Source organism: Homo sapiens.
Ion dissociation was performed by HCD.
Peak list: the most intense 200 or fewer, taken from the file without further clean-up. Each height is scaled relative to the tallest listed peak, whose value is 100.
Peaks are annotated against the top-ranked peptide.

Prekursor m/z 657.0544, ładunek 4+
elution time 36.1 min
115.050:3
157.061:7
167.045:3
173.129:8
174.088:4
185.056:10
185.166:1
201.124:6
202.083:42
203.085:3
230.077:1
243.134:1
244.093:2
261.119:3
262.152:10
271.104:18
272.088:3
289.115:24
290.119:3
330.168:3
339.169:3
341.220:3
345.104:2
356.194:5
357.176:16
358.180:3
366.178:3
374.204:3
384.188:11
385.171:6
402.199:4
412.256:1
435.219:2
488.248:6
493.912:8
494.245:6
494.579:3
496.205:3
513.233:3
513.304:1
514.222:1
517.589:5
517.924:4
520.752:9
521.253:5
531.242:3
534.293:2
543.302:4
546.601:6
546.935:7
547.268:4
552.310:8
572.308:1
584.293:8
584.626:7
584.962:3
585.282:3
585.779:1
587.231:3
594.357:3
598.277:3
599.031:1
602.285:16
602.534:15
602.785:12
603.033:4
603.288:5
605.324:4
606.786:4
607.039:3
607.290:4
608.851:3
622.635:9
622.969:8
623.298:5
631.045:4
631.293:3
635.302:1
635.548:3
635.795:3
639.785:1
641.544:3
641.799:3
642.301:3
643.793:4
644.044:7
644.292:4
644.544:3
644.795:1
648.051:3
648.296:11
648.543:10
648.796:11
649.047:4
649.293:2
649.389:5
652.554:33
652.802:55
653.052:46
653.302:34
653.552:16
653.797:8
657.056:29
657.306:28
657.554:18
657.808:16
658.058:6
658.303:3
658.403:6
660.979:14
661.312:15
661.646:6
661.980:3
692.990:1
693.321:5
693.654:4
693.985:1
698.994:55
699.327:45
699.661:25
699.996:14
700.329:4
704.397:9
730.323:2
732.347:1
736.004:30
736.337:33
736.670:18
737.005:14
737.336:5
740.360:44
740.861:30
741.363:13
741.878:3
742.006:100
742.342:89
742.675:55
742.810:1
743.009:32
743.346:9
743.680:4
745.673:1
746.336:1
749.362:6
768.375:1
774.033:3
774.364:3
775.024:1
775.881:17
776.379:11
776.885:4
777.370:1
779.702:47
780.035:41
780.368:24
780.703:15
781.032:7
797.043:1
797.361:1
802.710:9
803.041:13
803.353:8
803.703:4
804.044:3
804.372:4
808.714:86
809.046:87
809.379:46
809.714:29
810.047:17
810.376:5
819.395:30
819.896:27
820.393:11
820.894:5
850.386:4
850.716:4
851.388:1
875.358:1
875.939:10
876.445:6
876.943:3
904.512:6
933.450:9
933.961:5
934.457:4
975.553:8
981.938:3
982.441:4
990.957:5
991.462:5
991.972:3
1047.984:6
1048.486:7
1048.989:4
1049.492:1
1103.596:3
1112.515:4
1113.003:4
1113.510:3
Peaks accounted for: y20³⁺ 742.006 | y20³⁺ 13C 742.342 | y22³⁺ 13C 809.046 | y22³⁺ 808.714 | y20³⁺ 13C2 742.675 | y19³⁺ 698.994 | p-NH3⁴⁺ 652.802 | y21³⁺ 779.702 | p-NH3⁴⁺ 13C 653.052 | y22³⁺ 13C2 809.379 | y19³⁺ 13C 699.327 | y13²⁺ 740.360 | b2 202.083 | y21³⁺ 13C 780.035 | p-NH3⁴⁺ 13C2 653.302 | p-H2O⁴⁺ 652.554 | y20³⁺ 13C3 743.009 | y15²⁺ 819.395 | y13²⁺ 13C 740.861 | y22³⁺ 13C3 809.714 | p⁴⁺ 657.056 | p⁴⁺ 13C 657.306 | y15²⁺ 13C 819.896 | y19³⁺ 13C2 699.661 | y21³⁺ 13C2 780.368 | b3 289.115 | b3-H2O 271.104 | p⁴⁺ 13C2 657.554 | y14²⁺ 775.881 | p⁴⁺ 13C3 657.808 | y5 602.285 | p-NH3⁴⁺ 13C3 653.552 | int. LEN 357.176 | y18³⁺ 13C 661.312 | y21³⁺ 13C3 780.703 | y18³⁺ 660.979 | y19³⁺ 13C3 699.996 | y13²⁺ 13C2 741.363 | y15²⁺ 13C2 820.393 | y14²⁺ 13C 776.379 | b4-H2O 384.188 | y2 262.152 | y16²⁺ 875.939 | b2-NH3 185.056 | y9²⁺ 520.752 | y17³⁺ 622.635 | y17²⁺ 933.450 | int. SL-CO 173.129 | y16³⁺ 584.293 | y13³⁺ 493.912 | y17³⁺ 13C 622.969 | y16³⁺ 13C 584.626 | y19²⁺ 13C 1048.486 | y15³⁺ 13C 546.935 | y15³⁺ 546.601 | y16²⁺ 13C 876.445 | y13³⁺ 13C 494.245 | y18³⁺ 13C2 661.646 | y19²⁺ 1047.984 | y4 488.248 | int. SL 201.124 | y6 749.362 | b4-NH3 385.171 | y17³⁺ 13C2 623.298 | y9²⁺ 13C 521.253 | y18²⁺ 13C 991.462 | y14³⁺ 517.589 | y15²⁺ 13C3 820.894 | y18²⁺ 990.957 | y22⁴⁺ 606.786 | b4 402.199 | y14²⁺ 13C2 776.885 | y19²⁺ 13C2 1048.989 | y20²⁺ 1112.515 | y14³⁺ 13C 517.924 | a2 174.088 | y15³⁺ 13C2 547.268 | y22⁴⁺ 13C2 607.290 | b2 13C 203.085 | b5 531.242 | b5-H2O 513.233 | y16³⁺ 13C2 584.962 | y22⁴⁺ 13C 607.039 | a3 261.119 | a4 374.204 | y18²⁺ 13C2 991.972 | int. LEN 13C 358.180 | b3 13C 290.119 | y6-H2O²⁺ 366.178 | int. LEN-H2O 339.169 | y16²⁺ 13C2 876.943 | b3-NH3 272.088 | y13³⁺ 13C2 494.579 | int. SLE 330.168 | y18³⁺ 13C3 661.980 | int. EN 244.093 | int. NDD 345.104 | y19²⁺ 13C3 1049.492 | int. ND 230.077 | b21³⁺ 745.673 | int. LE 243.134
Rank 1: SNSLENDDLSAPGREPGHFNPESR
Chance of being right: 99%
Modifications: none; Calculated monoisotopic mass: 2624.1851 Da; Precursor error: +1.3 ppm; Explained intensity: 77%; From protein: Leucine-rich repeat flightless-interacting protein 1 (LRRFIP1, Q32MZ4); Position in protein: 766-789; Protein's organism: Homo sapiens; Observed mass: 2624.188 Da